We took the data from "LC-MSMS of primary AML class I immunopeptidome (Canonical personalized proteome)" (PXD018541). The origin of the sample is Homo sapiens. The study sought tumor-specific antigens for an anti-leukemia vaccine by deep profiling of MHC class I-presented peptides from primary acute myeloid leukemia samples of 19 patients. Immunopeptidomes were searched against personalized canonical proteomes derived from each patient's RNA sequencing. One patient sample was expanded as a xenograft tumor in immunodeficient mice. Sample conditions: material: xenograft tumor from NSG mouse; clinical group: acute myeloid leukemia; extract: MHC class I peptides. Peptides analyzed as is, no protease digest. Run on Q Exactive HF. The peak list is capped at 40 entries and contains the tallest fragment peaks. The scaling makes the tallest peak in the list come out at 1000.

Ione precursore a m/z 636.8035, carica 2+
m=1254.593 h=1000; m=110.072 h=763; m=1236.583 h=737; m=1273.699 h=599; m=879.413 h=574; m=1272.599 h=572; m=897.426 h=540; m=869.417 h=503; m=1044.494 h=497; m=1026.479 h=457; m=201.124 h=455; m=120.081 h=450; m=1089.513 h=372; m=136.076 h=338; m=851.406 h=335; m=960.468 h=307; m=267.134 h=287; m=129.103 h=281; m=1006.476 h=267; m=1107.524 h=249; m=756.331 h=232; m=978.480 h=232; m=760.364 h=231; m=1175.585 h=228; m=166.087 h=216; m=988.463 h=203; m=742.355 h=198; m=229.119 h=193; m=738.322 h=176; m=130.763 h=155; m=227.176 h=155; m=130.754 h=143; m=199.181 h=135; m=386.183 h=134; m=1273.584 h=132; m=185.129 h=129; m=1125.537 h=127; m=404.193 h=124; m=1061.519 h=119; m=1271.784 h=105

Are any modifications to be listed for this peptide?
No, there is none to report.

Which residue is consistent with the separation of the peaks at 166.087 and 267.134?
Here the gap is 101.047, a match for threonine (T) with its residue mass of 101.048.

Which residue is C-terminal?
Phenylalanine, i.e. F.

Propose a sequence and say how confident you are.
EVFHDQLHTF
Confidence: 99%

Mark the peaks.
* 166.09 = y1
* 267.13 = y2
* 404.19 = y3
* 760.36 = y6
* 897.43 = y7
* 1044.49 = y8
* 229.12 = b2
* 756.33 = b6
* 869.42 = b7
* 1006.48 = b8
* 1107.52 = b9
* 386.18 = y3-H2O
* 742.36 = y6-H2O
* 879.41 = y7-H2O
* 1026.48 = y8-H2O
* 1125.54 = y9-H2O
* 738.32 = b6-H2O
* 851.41 = b7-H2O
* 988.46 = b8-H2O
* 1089.51 = b9-H2O
* 201.12 = a2
* 978.48 = a8
* 1272.60 = parent
* 110.07 = immonium H
* 120.08 = immonium F

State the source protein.
Ribosomal protein S6 kinase alpha-5 (RPS6KA5, O75582), residues 486 to 495.

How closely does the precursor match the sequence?
-0.8 ppm, based on a calculated m/z of 636.8040.

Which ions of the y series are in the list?
y1, y2, y3, y6, y7 and y8.

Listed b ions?
b2, b6, b7, b8 and b9.